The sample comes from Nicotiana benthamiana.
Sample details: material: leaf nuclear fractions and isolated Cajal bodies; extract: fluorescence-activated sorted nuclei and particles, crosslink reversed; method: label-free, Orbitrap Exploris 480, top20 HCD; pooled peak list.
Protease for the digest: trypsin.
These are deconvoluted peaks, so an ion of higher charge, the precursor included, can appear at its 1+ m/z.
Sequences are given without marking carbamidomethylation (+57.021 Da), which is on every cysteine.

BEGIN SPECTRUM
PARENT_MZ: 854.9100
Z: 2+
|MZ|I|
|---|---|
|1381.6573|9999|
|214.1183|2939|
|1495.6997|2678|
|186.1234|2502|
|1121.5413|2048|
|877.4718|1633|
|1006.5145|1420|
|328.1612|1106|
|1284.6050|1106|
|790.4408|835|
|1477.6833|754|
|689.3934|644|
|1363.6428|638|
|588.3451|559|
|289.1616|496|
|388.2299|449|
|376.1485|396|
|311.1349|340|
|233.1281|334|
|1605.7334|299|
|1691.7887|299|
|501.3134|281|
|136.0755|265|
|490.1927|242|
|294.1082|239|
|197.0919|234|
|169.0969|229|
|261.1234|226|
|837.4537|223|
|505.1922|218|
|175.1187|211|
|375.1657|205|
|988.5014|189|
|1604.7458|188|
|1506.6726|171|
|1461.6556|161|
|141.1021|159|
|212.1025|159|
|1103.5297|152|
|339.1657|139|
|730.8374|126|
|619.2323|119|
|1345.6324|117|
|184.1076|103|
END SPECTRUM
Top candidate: NVNPYDESTTSLVNR
Match probability: 99%
Lower-ranked matches: -
Modified residues: none; Chemical formula: C71H113N21O28; Intensity explained: 93%; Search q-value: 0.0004; Residues whose order the peaks leave open: N1-V2
Peak identities:
175.1187,y1
289.1616,y2
388.2299,y3
501.3134,y4
588.3451,y5
689.3934,y6
790.4408,y7
877.4718,y8
1006.5145,y9
1121.5413,y10
1284.6050,y11
1381.6573,y12
1495.6997,y13
214.1183,b2
328.1612,b3
988.5014,y9-H2O
1103.5297,y10-H2O
1363.6428,y12-H2O
1477.6833,y13-H2O
197.0919,b2-NH3
311.1349,b3-NH3
186.1234,a2
184.1076,int. NP-CO
212.1025,int. NP
233.1281,int. PY-CO
261.1234,int. PY
375.1657,int. NPY
376.1485,int. PYD
490.1927,int. NPYD
505.1922,int. PYDE
136.0755,Y immonium